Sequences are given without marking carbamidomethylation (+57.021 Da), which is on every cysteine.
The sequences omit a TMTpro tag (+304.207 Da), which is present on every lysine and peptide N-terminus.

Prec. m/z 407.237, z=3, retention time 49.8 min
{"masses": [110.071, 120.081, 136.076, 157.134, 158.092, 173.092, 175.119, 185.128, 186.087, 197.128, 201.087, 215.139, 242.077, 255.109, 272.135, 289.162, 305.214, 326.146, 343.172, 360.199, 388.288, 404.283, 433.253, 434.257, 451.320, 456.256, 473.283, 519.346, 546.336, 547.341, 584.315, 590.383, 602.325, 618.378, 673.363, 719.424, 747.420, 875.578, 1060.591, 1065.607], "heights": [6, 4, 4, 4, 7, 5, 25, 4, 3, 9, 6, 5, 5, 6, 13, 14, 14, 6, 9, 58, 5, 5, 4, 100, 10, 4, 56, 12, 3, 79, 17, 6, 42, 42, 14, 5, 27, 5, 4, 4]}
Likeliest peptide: ELAELANR - 99%
Mods: only the fixed ones | Elemental formula: C46[13C]7H91N13[15N]2O17 | Theoretical neutral mass: 1218.6893 Da | Intensity explained: 87% | Cleavages seen: 7 of 7 | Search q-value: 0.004 | Measured neutral mass: 1218.689 Da | Order not shown by the fragments: none
Assigned peaks:
175.119 y(1)+
289.162 y(2)+
360.199 y(3)+
473.283 y(4)+
602.325 y(5)+
673.363 y(6)+
434.257 b(1)+
547.341 b(2)+
618.378 b(3)+
747.420 b(4)+
158.092 y(1)-NH3+
272.135 y(2)-NH3+
343.172 y(3)-NH3+
456.256 y(4)-NH3+
584.315 y(5)-H2O+
519.346 a(2)+
590.383 a(3)+
719.424 a(4)+
157.134 int(LA-CO)
173.092 int(AE-CO)
185.128 int(LA)
186.087 int(AN)
201.087 int(AE)
305.214 cleaved tag

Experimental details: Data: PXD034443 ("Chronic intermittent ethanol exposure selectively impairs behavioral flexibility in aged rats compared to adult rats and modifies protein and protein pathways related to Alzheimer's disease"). organism=Rattus norvegicus. Recorded for this sample: material: hippocampus; time: young adult (8 weeks old at start); tmt mix: ethanol gavage and water gavage rats; fraction: 18. Proteins were cut into peptides with trypsin. The mass spectrometer used for acquisition was Q Exactive HF.